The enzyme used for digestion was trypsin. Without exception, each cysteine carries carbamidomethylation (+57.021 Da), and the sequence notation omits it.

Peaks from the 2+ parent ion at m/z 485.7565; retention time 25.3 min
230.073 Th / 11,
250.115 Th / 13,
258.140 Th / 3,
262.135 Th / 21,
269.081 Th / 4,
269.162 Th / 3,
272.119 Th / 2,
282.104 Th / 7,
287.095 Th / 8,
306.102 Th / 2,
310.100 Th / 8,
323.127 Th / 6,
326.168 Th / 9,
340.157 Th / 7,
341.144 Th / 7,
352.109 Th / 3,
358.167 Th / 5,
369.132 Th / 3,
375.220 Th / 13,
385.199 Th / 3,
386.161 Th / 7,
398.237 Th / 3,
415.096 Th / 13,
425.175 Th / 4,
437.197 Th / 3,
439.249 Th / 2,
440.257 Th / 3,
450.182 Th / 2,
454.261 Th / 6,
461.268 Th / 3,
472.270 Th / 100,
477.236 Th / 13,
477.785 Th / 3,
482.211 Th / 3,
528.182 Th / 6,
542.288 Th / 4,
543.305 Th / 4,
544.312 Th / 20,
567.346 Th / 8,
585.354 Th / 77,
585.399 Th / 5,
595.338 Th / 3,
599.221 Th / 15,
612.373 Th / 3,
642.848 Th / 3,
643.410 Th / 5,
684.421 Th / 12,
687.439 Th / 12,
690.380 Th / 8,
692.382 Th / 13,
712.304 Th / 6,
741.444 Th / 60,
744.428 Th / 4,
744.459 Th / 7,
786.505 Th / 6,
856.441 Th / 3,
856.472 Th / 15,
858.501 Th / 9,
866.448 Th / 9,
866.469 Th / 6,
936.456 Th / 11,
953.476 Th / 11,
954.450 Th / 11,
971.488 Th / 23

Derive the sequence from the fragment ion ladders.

The precursor appears at m/z 485.7565 with charge 2+; its neutral mass is 969.498 Da.

In the y series, reading runs from the C-terminus and begins at water plus a proton (19.018):
y2 262.135: +243.117 = a gap, perhaps D + K, or G + W, or R + S
y3 375.220: +113.085 = L/I
y4 472.270: +97.050 = P
y5 585.354: +113.084 = L/I
y6 684.421: +99.067 = V
y7 741.444: +57.023 = G
y8 856.472: +115.028 = D
Gap from the last y ion to MH+: 114.03 = N

Reading the b ions from the N-terminus, with a proton (1.007) as the start:
b2 230.073: +229.066 = a gap, perhaps D + N
b3 287.095: +57.022 = G
b4 386.161: +99.066 = V

Reading, N- to C-terminus: NDGVLPL[243.117 Da] (unresolved stretches are given as masses). Read L as L or I.

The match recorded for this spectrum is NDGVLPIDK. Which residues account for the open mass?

The gap of 243.117 is DK, calculated 243.122.
The whole peptide comes to 969.513 Da, against 969.498 measured.

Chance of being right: 99%
Peak assignments: b2 = 230.073; y2 = 262.135; b3-H2O = 269.081; int(DGV) = 272.119; b3 = 287.095; int(PID) = 326.168; a4 = 358.167; b4-NH3 = 369.132; y3 = 375.220; b4 = 386.161; int(LPID) = 439.249; y4-H2O = 454.261; y4 = 472.270; b5-NH3 = 482.211; y5-H2O = 567.346; y5 = 585.354; y6 = 684.421; y7 = 741.444; y8 = 856.472